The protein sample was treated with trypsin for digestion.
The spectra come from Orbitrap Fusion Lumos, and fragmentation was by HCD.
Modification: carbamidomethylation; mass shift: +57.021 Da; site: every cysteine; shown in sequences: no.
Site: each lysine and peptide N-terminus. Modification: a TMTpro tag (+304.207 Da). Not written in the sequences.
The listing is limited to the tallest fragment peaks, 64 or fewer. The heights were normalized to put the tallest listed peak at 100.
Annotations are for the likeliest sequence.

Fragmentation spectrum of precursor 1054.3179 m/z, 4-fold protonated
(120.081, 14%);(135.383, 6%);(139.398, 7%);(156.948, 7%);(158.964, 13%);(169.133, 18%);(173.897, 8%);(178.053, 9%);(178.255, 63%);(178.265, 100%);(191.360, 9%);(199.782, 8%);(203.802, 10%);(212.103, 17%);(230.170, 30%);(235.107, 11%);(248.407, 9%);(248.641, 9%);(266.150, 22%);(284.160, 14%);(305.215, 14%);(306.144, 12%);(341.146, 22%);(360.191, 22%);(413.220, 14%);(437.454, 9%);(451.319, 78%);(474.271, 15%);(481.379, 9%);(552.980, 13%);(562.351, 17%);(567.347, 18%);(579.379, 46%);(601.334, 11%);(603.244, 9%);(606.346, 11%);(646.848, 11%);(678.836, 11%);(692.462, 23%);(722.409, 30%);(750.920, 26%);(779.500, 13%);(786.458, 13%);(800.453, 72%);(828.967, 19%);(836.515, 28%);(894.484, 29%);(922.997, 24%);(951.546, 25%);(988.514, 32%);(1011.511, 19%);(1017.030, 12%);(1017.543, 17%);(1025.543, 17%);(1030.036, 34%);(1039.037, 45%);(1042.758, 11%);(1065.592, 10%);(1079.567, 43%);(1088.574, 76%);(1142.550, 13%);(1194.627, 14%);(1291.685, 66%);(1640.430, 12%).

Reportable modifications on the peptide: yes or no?
None to report.

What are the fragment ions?
120.081 F immonium, 212.103 int PN, 235.107 int SF, 266.150 int PVS-H2O, 284.160 int PVS, 305.215 whole tag, 306.144 int SFA, 341.146 int PNE, 451.319 y1, 562.351 y2-NH3, 567.347 b2, 579.379 y2, 601.334 int PVSFAV, 692.462 y3, 722.409 b8^2, 750.920 b9^2, 779.500 y4, 800.453 b10^2, 828.967 b11^2, 836.515 y5, 894.484 b12^2, 922.997 b13^2, 951.546 y6, 988.514 b14^2, 1011.511 b7, 1030.036 b15-H2O^2, 1039.037 b15^2, 1079.567 b16-H2O^2, 1088.574 b16^2, 1194.627 y8, 1291.685 y9

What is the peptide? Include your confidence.
YVGGTNDKGVGMGMTVPVSFAVFPNEDGSLQK
Estimated probability: 90%

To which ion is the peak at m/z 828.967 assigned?
m/z 828.967 is identified as b11^2, representing the first 11 residues (YVGGTNDKGVG), charge 2+.